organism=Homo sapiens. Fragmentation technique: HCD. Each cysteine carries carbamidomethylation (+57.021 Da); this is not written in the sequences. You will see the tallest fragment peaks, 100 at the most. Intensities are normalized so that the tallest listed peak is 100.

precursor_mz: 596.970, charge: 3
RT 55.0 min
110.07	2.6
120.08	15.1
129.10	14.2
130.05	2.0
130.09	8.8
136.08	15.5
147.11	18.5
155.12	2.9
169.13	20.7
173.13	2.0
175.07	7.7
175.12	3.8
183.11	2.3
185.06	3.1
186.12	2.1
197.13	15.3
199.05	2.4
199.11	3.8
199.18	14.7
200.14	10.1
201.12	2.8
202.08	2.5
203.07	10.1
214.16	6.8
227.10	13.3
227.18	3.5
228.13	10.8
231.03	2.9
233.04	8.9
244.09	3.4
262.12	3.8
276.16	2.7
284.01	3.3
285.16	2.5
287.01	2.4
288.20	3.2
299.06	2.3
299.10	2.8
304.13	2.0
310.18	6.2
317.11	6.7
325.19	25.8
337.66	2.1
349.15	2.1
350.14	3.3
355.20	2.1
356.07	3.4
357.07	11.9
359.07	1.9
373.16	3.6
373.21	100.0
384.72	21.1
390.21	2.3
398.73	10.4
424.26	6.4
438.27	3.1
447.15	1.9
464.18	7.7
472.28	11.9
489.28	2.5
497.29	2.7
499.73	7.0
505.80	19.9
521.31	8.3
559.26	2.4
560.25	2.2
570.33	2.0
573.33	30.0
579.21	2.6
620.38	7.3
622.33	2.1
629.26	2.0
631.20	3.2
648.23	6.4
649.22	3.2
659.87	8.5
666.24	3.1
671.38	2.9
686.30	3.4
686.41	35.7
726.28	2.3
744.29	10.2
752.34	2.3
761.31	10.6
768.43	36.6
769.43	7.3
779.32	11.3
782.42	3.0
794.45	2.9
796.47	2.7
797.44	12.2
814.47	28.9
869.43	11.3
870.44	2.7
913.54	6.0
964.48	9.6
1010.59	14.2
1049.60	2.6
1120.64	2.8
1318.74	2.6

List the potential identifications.
DSNFDSLPVQITVPEK (0.90)

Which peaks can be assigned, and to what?
120.08 -> Imm-F, 129.10 -> y1-H2O, 130.09 -> y1-NH3, 147.11 -> y1, 169.13 -> int(PV-CO), 173.13 -> int(SL-CO), 175.07 -> a2, 183.11 -> int(SL-H2O), 185.06 -> b2-H2O, 197.13 -> int(PV), 199.11 -> int(PE-CO), 200.14 -> int(VQ-CO), 201.12 -> int(SL), 202.08 -> int(SN), 203.07 -> b2, 227.10 -> int(PE), 228.13 -> int(VQ), 262.12 -> int(NF), 276.16 -> y2, 299.10 -> b3-H2O, 317.11 -> b3, 325.19 -> int(PVQ), 349.15 -> int(SNF), 350.14 -> int(FDS), 355.20 -> y3-H2O, 373.21 -> y3, 398.73 -> y7-H2O++, 438.27 -> int(LPVQ), 447.15 -> b4-NH3, 464.18 -> b4, 472.28 -> y4, 497.29 -> y9-NH3++, 505.80 -> y9++, 573.33 -> y5, 579.21 -> b5, 648.23 -> b6-H2O, 649.22 -> b6-NH3, 666.24 -> b6, 686.41 -> y6, 761.31 -> b7-H2O, 779.32 -> b7, 797.44 -> y7-NH3, 814.47 -> y7, 913.54 -> y8, 1010.59 -> y9

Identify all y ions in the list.
y1, y2, y3, y4, y5, y6, y7, y8 and y9.

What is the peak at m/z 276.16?
Peak m/z 276.16 -> y2: the last 2 residues (EK), charge 1+.

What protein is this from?
Disintegrin and metalloproteinase domain-containing protein 2 (ADAM2, Q99965), residues 17 to 32.